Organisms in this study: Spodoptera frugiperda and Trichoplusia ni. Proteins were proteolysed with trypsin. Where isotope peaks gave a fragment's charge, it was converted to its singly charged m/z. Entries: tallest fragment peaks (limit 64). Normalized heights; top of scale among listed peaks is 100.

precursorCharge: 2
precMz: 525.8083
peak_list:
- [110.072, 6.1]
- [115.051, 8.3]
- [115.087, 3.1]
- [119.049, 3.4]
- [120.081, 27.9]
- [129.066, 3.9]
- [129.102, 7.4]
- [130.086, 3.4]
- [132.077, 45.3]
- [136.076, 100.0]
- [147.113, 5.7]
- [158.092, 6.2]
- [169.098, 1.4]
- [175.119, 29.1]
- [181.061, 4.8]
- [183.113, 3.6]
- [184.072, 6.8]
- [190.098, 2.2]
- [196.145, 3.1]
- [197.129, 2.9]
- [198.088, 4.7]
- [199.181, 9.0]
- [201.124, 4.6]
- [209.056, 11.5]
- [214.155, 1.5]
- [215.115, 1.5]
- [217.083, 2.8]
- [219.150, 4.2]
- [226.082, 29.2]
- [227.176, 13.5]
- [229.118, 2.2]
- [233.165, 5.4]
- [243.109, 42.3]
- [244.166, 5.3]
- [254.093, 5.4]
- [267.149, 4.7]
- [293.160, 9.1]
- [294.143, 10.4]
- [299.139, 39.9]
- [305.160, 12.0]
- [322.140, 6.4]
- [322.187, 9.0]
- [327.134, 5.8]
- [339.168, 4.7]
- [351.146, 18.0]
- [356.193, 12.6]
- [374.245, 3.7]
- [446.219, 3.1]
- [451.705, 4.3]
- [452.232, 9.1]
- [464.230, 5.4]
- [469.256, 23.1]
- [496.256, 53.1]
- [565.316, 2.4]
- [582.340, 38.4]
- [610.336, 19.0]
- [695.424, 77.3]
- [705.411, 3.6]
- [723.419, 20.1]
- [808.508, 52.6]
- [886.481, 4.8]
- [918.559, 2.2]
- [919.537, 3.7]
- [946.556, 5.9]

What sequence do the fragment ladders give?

From precursor m/z 525.8083 and charge 2+, the neutral mass comes to 1049.602 Da.

With water plus a proton (19.018) as the starting point, the y ladder from the C-terminus reads:
y1 175.119: +156.101 = R
y2 322.187: +147.068 = F
y3 469.256: +147.069 = F
y4 582.340: +113.084 = L/I
y5 695.424: +113.084 = L/I
y6 808.508: +113.084 = L/I
From the end of the y ladder to the whole peptide (MH+): 242.10 = possibly N + Q (order not shown)

The b ions, taken from the N-terminus, build up from a proton (1.007):
b2 243.109: +242.102 = possibly N + Q (order not shown)
b3 356.193: +113.084 = L/I

Result: [gap 242.102]LLLFFR, incomplete where a mass is shown. Read L as L or I.

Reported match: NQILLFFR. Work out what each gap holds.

242.102: NQ, 242.102 by calculation
Peptide mass: 1049.602 Da (calculated).

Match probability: 0.99
Labelled peaks: imm(F) = 120.081 | y1-NH3 = 158.092 | y1 = 175.119 | int. IL-CO = 199.181 | a2 = 215.115 | b2-NH3 = 226.082 | int. IL = 227.176 | b2 = 243.109 | y2-NH3 = 305.160 | y2 = 322.187 | b3-NH3 = 339.168 | b3 = 356.193 | int. LLF = 374.245 | y3-NH3 = 452.232 | y3 = 469.256 | y4-NH3 = 565.316 | y4 = 582.340 | y5 = 695.424 | y6 = 808.508 | y7-NH3 = 919.537